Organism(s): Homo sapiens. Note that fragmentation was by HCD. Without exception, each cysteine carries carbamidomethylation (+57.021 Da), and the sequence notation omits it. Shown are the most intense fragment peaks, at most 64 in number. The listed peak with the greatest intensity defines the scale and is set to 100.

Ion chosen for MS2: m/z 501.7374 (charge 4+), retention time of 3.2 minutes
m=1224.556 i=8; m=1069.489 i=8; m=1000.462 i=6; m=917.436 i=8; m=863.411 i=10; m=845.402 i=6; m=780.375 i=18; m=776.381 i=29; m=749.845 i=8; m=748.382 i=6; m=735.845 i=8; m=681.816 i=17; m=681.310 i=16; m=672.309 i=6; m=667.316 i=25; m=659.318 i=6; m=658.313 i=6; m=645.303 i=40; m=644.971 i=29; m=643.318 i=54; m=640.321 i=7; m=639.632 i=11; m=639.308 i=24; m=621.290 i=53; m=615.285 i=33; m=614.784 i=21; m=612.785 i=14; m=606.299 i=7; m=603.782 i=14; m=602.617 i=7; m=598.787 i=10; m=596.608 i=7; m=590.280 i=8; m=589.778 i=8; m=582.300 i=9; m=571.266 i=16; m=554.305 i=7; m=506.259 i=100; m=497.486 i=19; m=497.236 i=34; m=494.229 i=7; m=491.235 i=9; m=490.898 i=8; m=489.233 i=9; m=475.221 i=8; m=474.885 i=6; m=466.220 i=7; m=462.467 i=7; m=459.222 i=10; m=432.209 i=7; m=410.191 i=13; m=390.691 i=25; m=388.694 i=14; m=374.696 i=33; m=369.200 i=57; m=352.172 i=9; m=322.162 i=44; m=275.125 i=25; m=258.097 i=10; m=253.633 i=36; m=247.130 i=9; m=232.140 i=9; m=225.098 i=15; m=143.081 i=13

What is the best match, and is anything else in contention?
1. AAGPREGHSHSHHHHHRG (confident, 99%)

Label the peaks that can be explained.
- 506.259: y4
- 369.200: y3
- 643.318: y5
- 621.290: y16 3+
- 322.162: y5 2+
- 645.303: y17 3+ M+1
- 253.633: y4 2+
- 497.236: parent-H2O 4+
- 776.381: b8
- 644.971: y17 3+
- 390.691: y6 2+
- 275.125: internal HH
- 614.784: y10 2+
- 497.486: parent-NH3 4+
- 780.375: y6
- 681.816: b13 2+ M+1
- 681.310: b13 2+
- 571.266: y9 2+
- 225.098: internal HS
- 603.782: b12-H2O 2+
- 612.785: b12 2+
- 388.694: b8 2+
- 143.081: b2
- 410.191: y10 3+
- 863.411: b9
- 459.222: y7 2+
- 582.300: b6
- 489.233: y4-NH3
- 247.130: internal HH-CO
- 232.140: y2
- 352.172: y3-NH3
- 1069.489: b11-H2O
- 749.845: b14 2+
- 1224.556: b12
- 917.436: y7
- 475.221: y12 3+ M+1
- 466.220: y16 4+
- 554.305: a6
- 432.209: b9 2+
- 474.885: y12 3+
- 748.382: a8
- 845.402: b9-H2O
- 672.309: b13-H2O 2+
- 1000.462: b10